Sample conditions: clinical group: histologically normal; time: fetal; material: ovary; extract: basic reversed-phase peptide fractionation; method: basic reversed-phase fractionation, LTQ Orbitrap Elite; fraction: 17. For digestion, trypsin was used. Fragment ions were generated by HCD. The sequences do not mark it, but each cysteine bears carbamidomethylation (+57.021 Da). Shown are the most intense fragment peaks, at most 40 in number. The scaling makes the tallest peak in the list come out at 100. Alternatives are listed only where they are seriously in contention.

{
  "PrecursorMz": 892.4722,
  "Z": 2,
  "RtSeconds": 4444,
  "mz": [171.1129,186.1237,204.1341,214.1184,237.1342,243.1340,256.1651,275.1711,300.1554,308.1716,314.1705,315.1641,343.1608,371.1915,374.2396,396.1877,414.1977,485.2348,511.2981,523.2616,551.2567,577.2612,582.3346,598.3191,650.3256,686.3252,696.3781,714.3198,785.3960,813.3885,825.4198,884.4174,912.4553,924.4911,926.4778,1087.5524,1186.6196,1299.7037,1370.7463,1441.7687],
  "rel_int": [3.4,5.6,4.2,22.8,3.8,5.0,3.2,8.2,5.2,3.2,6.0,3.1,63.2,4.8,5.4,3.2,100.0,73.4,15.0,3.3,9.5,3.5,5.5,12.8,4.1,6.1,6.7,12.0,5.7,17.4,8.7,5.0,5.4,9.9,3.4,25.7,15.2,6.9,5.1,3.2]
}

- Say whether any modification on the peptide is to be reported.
  Yes, it has carbamylation on the N-terminus.

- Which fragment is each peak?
  204.1341 y2; 275.1711 y3; 374.2396 y4; 511.2981 y5; 582.3346 y6; 696.3781 y7; 825.4198 y8; 924.4911 y9; 1087.5524 y10; 1186.6196 y11; 1299.7037 y12; 1370.7463 y13; 1441.7687 y14; 214.1184 b2; 343.1608 b3; 414.1977 b4; 485.2348 b5; 598.3191 b6; 396.1877 b4-H2O; 186.1237 a2; 315.1641 a3; 171.1129 int VA; 237.1342 int HV; 243.1340 int LE; 256.1651 int AAL; 308.1716 int AHV; 314.1705 int LEA

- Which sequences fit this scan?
  [Carbamyl]-GLEAALVYVENAHVAGK, 0.99